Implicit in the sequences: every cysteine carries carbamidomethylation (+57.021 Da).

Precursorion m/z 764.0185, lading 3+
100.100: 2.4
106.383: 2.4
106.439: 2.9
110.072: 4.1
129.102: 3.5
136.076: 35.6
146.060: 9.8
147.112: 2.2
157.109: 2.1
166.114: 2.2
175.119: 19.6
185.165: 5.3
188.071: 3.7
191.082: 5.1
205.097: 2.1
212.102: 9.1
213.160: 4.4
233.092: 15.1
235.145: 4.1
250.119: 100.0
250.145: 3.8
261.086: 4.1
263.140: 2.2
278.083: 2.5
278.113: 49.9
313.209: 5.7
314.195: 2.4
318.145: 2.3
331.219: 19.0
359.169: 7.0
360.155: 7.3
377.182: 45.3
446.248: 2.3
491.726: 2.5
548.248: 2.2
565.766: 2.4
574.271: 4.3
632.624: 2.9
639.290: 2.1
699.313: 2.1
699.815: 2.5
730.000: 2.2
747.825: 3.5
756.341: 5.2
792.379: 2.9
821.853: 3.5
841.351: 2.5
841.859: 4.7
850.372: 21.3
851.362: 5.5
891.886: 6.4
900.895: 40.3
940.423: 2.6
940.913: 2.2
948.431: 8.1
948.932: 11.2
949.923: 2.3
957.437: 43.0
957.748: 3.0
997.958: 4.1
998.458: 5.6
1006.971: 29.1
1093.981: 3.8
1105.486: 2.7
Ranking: {"NYVLTGMNSYHSNPHEDRR": "99%"}
Mods: none | Formula: C96H144N32O32S | Monoisotopic mass: 2289.0345 Da | Error: -0.4 ppm | Explained intensity: 85% | Bond coverage: 11 of 18 | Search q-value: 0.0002 | Residues whose order the peaks leave open: N1-Y2, S9-Y10, H11-E16
Peak assignments:
imm(H)	110.072
imm(Y)	136.076
y(1)-H2O+	157.109
y(2)++	166.114
y(1)+	175.119
int. VL-CO	185.165
int. NP	212.102
int. VL	213.160
int. YV-CO	235.145
a(2)+	250.119
b(2)-NH3+	261.086
int. YV	263.140
b(2)+	278.113
y(2)-H2O+	313.209
y(2)-NH3+	314.195
y(2)+	331.219
b(3)-H2O+	359.169
b(3)-NH3+	360.155
b(3)+	377.182
y(3)+	446.248
y(9)++	574.271
y(11)++	699.313
y(11)++ isotope	699.815
y(12)-NH3++	747.825
y(12)++	756.341
y(6)-NH3+	792.379
y(13)++	821.853
y(14)-NH3++	841.859
y(14)++	850.372
y(15)-H2O++	891.886
y(15)++	900.895
y(16)-H2O++	948.431
y(16)-NH3++	948.932
y(16)++	957.437
y(17)-H2O++	997.958
y(17)-NH3++	998.458
y(17)++	1006.971

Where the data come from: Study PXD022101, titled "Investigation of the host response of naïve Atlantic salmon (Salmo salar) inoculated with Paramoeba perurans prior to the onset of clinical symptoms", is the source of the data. The biological material was derived from Salmo salar. Recorded for this sample: material: blood serum. Proteolytic enzyme: trypsin. For these measurements the instrument was Q Exactive and fragmentation was done by HCD.